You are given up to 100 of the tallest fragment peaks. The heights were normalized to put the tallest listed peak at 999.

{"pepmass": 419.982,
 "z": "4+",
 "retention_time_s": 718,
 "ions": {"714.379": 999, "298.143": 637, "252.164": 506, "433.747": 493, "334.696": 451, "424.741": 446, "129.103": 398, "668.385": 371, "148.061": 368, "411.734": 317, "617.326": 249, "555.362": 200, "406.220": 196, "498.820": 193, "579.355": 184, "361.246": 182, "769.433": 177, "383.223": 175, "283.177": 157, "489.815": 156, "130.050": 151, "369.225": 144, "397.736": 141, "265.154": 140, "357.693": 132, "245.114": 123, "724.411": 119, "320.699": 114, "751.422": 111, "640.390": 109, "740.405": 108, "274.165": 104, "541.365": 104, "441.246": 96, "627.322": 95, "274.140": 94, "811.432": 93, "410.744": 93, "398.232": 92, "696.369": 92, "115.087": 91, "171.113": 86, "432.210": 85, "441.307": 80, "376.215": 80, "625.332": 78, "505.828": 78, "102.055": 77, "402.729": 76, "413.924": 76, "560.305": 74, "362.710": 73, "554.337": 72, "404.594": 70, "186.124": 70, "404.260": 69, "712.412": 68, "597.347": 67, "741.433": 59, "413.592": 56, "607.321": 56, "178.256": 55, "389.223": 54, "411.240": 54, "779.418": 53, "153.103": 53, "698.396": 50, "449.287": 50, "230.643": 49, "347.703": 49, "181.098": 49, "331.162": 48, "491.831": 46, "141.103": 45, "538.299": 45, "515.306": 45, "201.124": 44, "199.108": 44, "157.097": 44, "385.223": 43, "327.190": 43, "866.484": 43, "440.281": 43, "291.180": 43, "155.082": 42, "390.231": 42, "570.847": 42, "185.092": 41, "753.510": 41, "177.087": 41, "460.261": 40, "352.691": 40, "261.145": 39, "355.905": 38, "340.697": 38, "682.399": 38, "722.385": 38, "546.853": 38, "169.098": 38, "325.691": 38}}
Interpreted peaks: 177.087 y2 +SA, 274.140 y3 +P, 331.162 y4 +G, 432.210 y5 +T, 560.305 y6 +K, 617.326 y7 +G, 714.379 y8 +P, 357.693 y8^2, 811.432 y9 +P, 406.220 y9^2, 185.092 b2 +SP, 597.347 b6, 668.385 b7 +A, 334.696 b7^2, 383.223 b8^2 +P, 866.484 b9 +T, 433.747 b9^2, 696.369 y8-H2O, 325.691 b7-H2O^2, 424.741 b9-H2O^2, 157.097 a2, 640.390 a7, 283.177 int. PGK, 441.246 int. PGKTG, 538.299 int. PPGKTG
Candidate peptides:
1. SPRKGAAPTPPGKTGPSA | high, 99%
Modifications: none | Intensity explained: 38% | From protein: Treacle protein (TCOF1, Q13428) | Position in protein: 906-923 | Species: Homo sapiens | Neutral mass: 1675.899 Da | Specificity: one end was not made by the enzyme

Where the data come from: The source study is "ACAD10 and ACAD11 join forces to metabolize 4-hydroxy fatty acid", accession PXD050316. The biological source of the sample is Homo sapiens. The study examines how ACAD10 and ACAD11 metabolize 4-hydroxy fatty acids and how ACAD10 is internally cleaved during maturation. This dataset contains proteomic analysis of HA-tagged ACAD10 pulled down from HepG2 cells, used to map the internal cleavage site of ACAD10 by searching with trypsin or GluC (semi-specific) digestion settings. Conditions of this sample: material: cell lysate affinity pull-down; extract: anti-HA pull-down. Proteins were cut into peptides with Glu-C. Fragmentation was carried out by HCD, with Orbitrap Fusion Lumos as the instrument.